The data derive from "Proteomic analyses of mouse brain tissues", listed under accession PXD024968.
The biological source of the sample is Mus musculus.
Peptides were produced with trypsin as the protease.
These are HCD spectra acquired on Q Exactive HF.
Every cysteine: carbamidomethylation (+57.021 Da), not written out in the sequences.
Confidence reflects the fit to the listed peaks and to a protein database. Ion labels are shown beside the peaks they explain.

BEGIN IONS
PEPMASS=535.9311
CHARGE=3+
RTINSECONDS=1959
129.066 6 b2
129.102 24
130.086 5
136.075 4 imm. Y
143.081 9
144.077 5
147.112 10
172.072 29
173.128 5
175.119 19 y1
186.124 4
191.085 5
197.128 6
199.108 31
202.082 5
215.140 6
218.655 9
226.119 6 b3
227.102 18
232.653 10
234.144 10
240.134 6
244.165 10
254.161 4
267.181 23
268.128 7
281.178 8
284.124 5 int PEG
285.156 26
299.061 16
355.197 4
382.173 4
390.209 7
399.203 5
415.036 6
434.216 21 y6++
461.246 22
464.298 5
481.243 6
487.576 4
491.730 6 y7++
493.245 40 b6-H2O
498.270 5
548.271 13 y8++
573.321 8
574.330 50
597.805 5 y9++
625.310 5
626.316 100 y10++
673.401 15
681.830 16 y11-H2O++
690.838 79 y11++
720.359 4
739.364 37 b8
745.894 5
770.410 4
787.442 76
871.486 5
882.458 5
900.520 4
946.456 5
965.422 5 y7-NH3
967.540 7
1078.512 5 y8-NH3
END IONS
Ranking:
#1 GAPEGVIDRCNYVR (near certain, 99%)
Chemical formula: C67H108N22O22S; Precursor mass error: -0.9 ppm; Matched intensity: 40%; Bond coverage: 8 of 13; From protein: Sarcoplasmic/endoplasmic reticulum calcium ATPase 1 (Atp2a1, Q8R429); Measured neutral mass: 1604.771 Da
Probable co-eluting peptide: LPRPPPPEM[Oxidation]PESLK/3 at m/z 535.29, with y1 147.112, b4 464.298, y5 573.321, y6 720.359, y8 946.456